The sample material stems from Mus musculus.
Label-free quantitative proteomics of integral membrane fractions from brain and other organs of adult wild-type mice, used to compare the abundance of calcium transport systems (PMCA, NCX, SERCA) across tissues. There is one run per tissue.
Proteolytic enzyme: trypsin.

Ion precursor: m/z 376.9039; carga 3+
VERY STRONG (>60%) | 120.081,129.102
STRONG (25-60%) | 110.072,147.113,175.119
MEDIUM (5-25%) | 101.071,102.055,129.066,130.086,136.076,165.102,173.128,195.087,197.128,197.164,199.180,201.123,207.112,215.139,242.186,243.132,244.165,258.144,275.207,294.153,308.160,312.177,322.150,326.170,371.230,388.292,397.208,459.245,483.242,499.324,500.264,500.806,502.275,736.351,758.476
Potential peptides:
#1 KLEELQLKK, probability 99%
Modifications: none
Error: -1.4 ppm
Share of listed intensity explained: 41%
Species: Mus musculus
Precursor neutral mass: 1127.690 Da
Order not fixed by the main ion series: E4-Q6
Fragment matches:
147.113,y1
275.207,y2
388.292,y3
758.476,y6
500.806,y8^2+
242.186,b2
371.230,b3
129.102,y1-18
130.086,y1-17
499.324,y4-17
483.242,b4-17
101.071,imm. Q
102.055,imm. E